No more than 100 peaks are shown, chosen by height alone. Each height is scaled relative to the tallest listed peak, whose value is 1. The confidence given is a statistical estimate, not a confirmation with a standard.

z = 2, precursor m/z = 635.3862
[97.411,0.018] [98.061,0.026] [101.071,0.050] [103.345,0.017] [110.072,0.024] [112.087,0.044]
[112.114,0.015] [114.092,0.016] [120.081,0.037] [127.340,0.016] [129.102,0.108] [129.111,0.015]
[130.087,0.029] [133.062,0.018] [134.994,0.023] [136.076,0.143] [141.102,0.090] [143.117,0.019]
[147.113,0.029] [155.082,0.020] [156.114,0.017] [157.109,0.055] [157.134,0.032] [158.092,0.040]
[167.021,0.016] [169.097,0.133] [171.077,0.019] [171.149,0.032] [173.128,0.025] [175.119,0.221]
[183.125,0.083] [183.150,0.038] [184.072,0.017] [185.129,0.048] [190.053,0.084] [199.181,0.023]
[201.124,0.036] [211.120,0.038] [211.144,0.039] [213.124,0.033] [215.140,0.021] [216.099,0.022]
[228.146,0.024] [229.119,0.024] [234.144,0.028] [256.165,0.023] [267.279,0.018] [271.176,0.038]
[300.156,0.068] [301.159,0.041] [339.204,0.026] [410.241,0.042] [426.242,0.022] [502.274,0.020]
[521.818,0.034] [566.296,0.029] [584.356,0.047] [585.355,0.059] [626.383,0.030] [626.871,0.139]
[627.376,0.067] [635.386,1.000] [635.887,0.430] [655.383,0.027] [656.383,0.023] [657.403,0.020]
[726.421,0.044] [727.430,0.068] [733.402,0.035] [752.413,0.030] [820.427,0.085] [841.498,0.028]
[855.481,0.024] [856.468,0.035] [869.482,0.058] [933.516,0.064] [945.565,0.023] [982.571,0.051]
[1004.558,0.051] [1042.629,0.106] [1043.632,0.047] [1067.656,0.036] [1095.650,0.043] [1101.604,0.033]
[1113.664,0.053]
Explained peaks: imm R-NH3 112.087 | a1 129.111 | y1-H2O 157.109 | y1-NH3 158.092 | y1 175.119 | b2-NH3 211.120 | b2 228.146 | y2-NH3 271.176 | b9-H2O^2+ 426.242 | y10^2+ 521.818 | parent-H2O^2+ 626.383 | parent-NH3^2+ 626.871 | parent-NH3^2+ M+1 627.376 | parent^2+ 635.386 | parent^2+ M+1 635.887 | b8-H2O 752.413 | b9 869.482 | y9 945.565 | b10 982.571 | y10 1042.629 | y10 M+1 1043.632 | a11 1067.656 | b11 1095.650 | y11 1113.664
Rank 1: RAPGSTISVLLR
Posterior probability: 0.99
Not ruled out: none found
PTMs: none
Formula: C55H100N18O16
Calculated monoisotopic mass: 1268.7565 Da
Mass error: +1.1 ppm
Intensity explained: 53%
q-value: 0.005
Order not shown by the fragments: G4-V9

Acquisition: The digesting enzyme was trypsin. Instrument and fragmentation method: Q Exactive, HCD.